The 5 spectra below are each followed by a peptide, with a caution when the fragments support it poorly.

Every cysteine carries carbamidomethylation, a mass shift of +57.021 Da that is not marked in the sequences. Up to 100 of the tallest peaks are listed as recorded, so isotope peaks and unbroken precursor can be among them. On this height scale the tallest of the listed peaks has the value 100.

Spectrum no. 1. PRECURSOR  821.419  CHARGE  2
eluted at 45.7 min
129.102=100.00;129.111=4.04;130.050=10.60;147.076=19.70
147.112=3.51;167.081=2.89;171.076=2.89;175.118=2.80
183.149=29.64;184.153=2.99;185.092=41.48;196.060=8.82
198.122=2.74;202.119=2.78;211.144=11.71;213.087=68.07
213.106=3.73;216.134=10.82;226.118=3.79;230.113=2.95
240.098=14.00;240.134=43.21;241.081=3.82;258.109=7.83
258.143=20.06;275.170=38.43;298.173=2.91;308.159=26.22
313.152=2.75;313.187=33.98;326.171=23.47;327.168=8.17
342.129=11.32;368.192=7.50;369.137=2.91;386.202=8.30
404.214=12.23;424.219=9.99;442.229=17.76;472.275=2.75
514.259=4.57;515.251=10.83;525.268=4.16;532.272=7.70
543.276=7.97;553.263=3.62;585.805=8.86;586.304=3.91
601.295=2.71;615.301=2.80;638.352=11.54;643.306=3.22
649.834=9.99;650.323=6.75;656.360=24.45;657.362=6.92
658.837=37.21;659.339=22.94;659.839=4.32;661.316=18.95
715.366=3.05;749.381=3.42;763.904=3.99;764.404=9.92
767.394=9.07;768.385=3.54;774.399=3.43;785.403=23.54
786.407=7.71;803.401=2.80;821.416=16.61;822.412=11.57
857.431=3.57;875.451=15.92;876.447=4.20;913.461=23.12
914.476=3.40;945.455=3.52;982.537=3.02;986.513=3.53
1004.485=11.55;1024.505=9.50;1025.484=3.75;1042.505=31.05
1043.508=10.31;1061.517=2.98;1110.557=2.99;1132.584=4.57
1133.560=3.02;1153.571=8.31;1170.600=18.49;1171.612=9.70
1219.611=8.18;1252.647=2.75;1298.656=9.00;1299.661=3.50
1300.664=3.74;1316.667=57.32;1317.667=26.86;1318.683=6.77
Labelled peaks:
147.076 y1+
275.170 y2+
404.214 y3+
532.272 y4+
661.316 y5+
774.399 y6+
875.451 y7+
1004.485 y8+
1132.584 y9+
1219.611 y10+
1316.667 y11+
658.837 y11++
763.904 y13++
213.087 b2+
326.171 b3+
638.352 b6+
767.394 b7+
1110.557 b10+
130.050 y1-NH3+
258.143 y2-NH3+
386.202 y3-H2O+
514.259 y4-H2O+
515.251 y4-NH3+
643.306 y5-H2O+
857.431 y7-H2O+
1298.656 y11-H2O+
649.834 y11-H2O++
650.323 y11-NH3++
196.060 b2-NH3+
308.159 b3-H2O+
749.381 b7-H2O+
185.092 a2+
298.173 a3+
821.416 precursor++
183.149 internal-PL-CO
198.122 internal-SK-H2O
211.144 internal-PL
216.134 internal-SK
230.113 internal-EQ-CO
240.098 internal-EQ-H2O
258.109 internal-EQ
313.187 internal-PSK
442.229 internal-PSKE
472.275 internal-KETI
543.276 internal-PSKET
656.360 internal-PSKETI
184.153 internal-PL-CO isotope
657.362 internal-PSKETI isotope
659.339 y11++ isotope
659.839 y11++ 2nd isotope
876.447 y7+ isotope
1299.661 y11-H2O+ isotope
1300.664 y11-H2O+ 2nd isotope
1317.667 y11+ isotope
Best candidate: N(deam)PLPSKETIEQEKQ
Est. probability: 99%
Share of listed intensity explained: 64% | Taxon: Homo sapiens | Precursor neutral mass: 1640.823 Da

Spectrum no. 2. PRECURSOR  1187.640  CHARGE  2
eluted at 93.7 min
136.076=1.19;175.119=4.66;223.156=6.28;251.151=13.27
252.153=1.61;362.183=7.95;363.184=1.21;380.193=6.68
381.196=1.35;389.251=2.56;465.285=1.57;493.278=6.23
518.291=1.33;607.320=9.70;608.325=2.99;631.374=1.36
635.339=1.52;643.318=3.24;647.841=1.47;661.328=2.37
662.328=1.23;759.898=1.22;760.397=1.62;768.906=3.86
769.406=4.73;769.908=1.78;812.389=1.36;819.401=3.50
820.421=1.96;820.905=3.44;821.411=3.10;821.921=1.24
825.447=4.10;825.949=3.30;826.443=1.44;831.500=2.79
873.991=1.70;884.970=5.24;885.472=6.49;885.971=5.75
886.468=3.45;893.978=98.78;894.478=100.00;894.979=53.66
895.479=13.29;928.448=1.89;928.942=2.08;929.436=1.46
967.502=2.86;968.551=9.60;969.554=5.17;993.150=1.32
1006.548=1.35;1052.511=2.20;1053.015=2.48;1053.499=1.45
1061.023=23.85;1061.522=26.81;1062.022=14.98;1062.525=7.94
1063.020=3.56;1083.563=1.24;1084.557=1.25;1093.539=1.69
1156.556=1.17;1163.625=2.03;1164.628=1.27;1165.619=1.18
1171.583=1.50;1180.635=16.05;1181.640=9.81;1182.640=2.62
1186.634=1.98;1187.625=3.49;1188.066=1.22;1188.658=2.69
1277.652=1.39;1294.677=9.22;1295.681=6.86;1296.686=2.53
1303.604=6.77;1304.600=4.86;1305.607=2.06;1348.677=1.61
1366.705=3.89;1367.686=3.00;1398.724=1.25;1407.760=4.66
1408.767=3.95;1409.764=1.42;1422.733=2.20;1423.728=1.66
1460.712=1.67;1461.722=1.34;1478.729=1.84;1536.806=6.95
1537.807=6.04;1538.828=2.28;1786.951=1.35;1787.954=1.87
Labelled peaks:
175.119 y1+
389.251 y3+
518.291 y4+
631.374 y5+
831.500 y7+
968.551 y8+
1180.635 y10+
1294.677 y11+
647.841 y11++
1407.760 y12+
1536.806 y13+
768.906 y13++
825.447 y14++
1786.951 y15+
893.978 y15++
967.502 b8+
1277.652 y11-NH3+
759.898 y13-H2O++
760.397 y13-NH3++
884.970 y15-H2O++
1187.625 precursor++
223.156 internal-HL-CO
251.151 internal-HL
362.183 internal-HLE-H2O
380.193 internal-HLE
493.278 internal-HLEI
252.153 internal-HL isotope
363.184 internal-HLE-H2O isotope
381.196 internal-HLE isotope
769.406 y13++ isotope
769.908 y13++ 2nd isotope
825.949 y14++ isotope
826.443 y14++ 2nd isotope
885.472 y15-H2O++ isotope
885.971 y15-H2O++ 2nd isotope
886.468 y15-H2O++ 3rd isotope
894.478 y15++ isotope
894.979 y15++ 2nd isotope
895.479 y15++ 3rd isotope
969.554 y8+ isotope
1181.640 y10+ isotope
1182.640 y10+ 2nd isotope
1295.681 y11+ isotope
1296.686 y11+ 2nd isotope
1408.767 y12+ isotope
1409.764 y12+ 2nd isotope
1537.807 y13+ isotope
1787.954 y15+ isotope
Best candidate: (ac)-M(ox)AAKKHLEINPDHSIIETLR
Est. probability: 90%
Share of listed intensity explained: 72% | Taxon: Homo sapiens | Precursor neutral mass: 2373.265 Da

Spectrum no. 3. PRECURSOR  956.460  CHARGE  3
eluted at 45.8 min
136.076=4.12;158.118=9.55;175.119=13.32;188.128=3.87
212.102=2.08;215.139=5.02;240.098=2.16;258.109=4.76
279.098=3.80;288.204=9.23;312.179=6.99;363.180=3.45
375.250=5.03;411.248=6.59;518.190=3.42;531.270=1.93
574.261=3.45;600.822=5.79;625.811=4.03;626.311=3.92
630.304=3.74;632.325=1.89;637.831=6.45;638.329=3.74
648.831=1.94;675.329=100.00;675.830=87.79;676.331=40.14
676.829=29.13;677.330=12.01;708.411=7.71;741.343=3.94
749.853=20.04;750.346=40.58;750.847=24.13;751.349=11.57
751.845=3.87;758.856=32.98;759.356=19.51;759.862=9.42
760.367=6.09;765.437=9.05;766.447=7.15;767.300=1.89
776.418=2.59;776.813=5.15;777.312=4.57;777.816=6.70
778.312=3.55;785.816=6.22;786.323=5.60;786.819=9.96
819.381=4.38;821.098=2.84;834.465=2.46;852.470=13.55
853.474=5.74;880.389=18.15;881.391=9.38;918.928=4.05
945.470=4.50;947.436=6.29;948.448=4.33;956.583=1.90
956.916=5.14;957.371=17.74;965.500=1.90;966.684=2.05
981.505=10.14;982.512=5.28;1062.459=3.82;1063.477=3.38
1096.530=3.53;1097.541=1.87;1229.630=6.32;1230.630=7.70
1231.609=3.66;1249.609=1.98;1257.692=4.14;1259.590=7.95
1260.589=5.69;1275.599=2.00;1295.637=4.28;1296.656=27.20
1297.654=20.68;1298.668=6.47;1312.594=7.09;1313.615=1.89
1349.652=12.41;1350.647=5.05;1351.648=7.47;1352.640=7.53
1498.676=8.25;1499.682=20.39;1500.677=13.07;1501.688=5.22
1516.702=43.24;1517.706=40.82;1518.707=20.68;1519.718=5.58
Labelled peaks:
175.119 y1+
312.179 y2+
411.248 y3+
708.411 y6+
765.437 y7+
852.470 y8+
981.505 y9+
1096.530 y10+
1259.590 y11+
630.304 y11++
1516.702 y13+
758.856 y13++
834.465 y8-H2O+
1498.676 y13-H2O+
1499.682 y13-NH3+
749.853 y13-H2O++
750.346 y13-NH3++
819.381 b7-H2O+
258.109 internal-Q(deam)Q
279.098 internal-YD
136.076 immonium Y
750.847 y13-NH3++ isotope
751.349 y13-NH3++ 2nd isotope
751.845 y13-NH3++ 3rd isotope
759.356 y13++ isotope
759.862 y13++ 2nd isotope
760.367 y13++ 3rd isotope
766.447 y7+ isotope
853.474 y8+ isotope
982.512 y9+ isotope
1097.541 y10+ isotope
1260.589 y11+ isotope
1500.677 y13-NH3+ isotope
1501.688 y13-NH3+ 2nd isotope
1517.706 y13+ isotope
1518.707 y13+ 2nd isotope
1519.718 y13+ 3rd isotope
Best candidate: LSTFQ(deam)QMWISKQEYDESGPSIVHR
Est. probability: 40%
Not ruled out: LSTFQQ(deam)MWISKQEYDESGPSIVHR, probability 40%; LSTFQQMWISKQEYDESGPSIVHR via the M+1 peak, probability 5%
Precursor neutral mass: 2866.358 Da

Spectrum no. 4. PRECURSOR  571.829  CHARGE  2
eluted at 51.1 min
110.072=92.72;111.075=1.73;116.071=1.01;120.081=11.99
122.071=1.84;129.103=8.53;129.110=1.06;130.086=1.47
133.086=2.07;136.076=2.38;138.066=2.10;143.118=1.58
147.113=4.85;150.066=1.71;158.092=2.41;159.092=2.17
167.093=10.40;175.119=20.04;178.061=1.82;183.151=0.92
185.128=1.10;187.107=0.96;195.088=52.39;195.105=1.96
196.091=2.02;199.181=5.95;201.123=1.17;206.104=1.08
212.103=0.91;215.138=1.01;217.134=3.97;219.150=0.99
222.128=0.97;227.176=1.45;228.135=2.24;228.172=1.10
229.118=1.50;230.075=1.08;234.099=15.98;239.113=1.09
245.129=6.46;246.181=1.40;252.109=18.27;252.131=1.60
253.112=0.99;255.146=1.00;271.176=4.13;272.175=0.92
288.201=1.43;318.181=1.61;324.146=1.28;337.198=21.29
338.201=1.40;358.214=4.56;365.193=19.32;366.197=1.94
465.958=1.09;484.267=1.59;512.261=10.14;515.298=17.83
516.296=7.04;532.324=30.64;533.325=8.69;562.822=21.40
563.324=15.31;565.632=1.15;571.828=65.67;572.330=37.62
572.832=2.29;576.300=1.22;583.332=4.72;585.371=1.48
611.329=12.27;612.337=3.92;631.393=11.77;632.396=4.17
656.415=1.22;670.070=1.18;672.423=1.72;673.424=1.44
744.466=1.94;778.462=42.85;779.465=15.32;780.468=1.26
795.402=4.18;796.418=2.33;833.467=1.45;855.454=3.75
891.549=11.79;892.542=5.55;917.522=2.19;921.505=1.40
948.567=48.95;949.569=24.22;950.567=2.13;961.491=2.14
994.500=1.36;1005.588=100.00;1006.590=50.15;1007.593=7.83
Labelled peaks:
175.119 y1+
288.201 y2+
532.324 y4+
631.393 y5+
778.462 y6+
891.549 y7+
948.567 y8+
1005.588 y9+
195.088 b2+
252.109 b3+
365.193 b4+
512.261 b5+
611.329 b6+
855.454 b8+
158.092 y1-NH3+
271.176 y2-NH3+
515.298 y4-NH3+
234.099 b3-H2O+
167.093 a2+
337.198 a4+
484.267 a5+
583.332 a6+
562.822 precursor-H2O++
571.828 precursor++
217.134 internal-PF-CO
228.135 internal-GGI
245.129 internal-PF
318.181 internal-GIF
358.214 internal-PFL
110.072 immonium H
120.081 immonium F
111.075 immonium H isotope
196.091 b2+ isotope
253.112 b3+ isotope
338.201 a4+ isotope
366.197 b4+ isotope
516.296 y4-NH3+ isotope
533.325 y4+ isotope
563.324 precursor-H2O++ isotope
572.330 precursor++ isotope
572.832 precursor++ 2nd isotope
612.337 b6+ isotope
632.396 y5+ isotope
779.465 y6+ isotope
780.468 y6+ 2nd isotope
949.569 y8+ isotope
950.567 y8+ 2nd isotope
1006.590 y9+ isotope
1007.593 y9+ 2nd isotope
Best candidate: HGGIFVPFLR
Est. probability: 99%
Share of listed intensity explained: 90% | Taxon: Homo sapiens | Precursor neutral mass: 1141.643 Da

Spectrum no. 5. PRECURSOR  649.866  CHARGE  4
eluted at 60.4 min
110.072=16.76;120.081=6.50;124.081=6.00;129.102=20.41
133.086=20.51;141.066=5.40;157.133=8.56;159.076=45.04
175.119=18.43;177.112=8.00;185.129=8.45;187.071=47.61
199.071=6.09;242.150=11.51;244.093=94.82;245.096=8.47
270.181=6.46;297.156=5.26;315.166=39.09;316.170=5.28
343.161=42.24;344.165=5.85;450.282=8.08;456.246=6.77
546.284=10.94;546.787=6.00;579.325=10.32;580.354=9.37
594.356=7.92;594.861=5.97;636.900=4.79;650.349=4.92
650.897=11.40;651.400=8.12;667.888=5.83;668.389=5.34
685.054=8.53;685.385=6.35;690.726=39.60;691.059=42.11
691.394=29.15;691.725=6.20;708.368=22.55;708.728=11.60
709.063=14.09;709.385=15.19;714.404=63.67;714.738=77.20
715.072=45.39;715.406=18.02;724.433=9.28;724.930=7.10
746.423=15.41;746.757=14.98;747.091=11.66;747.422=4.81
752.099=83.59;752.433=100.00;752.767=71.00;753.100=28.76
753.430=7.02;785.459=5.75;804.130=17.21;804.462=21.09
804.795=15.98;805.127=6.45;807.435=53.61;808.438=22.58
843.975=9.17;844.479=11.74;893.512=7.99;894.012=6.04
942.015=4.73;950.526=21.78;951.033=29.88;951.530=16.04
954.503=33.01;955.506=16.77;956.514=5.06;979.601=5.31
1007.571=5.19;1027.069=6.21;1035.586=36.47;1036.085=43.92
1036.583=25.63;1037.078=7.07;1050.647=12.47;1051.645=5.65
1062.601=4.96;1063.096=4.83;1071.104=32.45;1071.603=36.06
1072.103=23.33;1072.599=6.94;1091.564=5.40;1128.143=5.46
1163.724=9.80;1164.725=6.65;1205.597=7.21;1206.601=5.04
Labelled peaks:
843.975 y16++
893.512 y17++
950.526 y18++
1035.586 y20++
1071.104 y21++
187.071 b2+
244.093 b3+
343.161 b4+
456.246 b5+
942.015 y18-NH3++
1027.069 y20-NH3++
1062.601 y21-NH3++
951.033 b19-H2O++
159.076 a2+
315.166 a4+
242.150 internal-IAG
270.181 internal-GVI
245.096 b3+ isotope
316.170 a4+ isotope
344.165 b4+ isotope
844.479 y16++ isotope
894.012 y17++ isotope
951.530 b19-H2O++ isotope
1036.085 y20++ isotope
1036.583 y20++ 2nd isotope
1037.078 y20++ 3rd isotope
1063.096 y21-NH3++ isotope
1071.603 y21++ isotope
1072.103 y21++ 2nd isotope
1072.599 y21++ 3rd isotope
Best candidate: DAGVIAGLNVLRIIN(deam)EPTAAAIAYGL
Est. probability: 85%
Share of listed intensity explained: 34% | Precursor neutral mass: 2595.435 Da

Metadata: The sample material stems from Homo sapiens. The fragmentation method was HCD.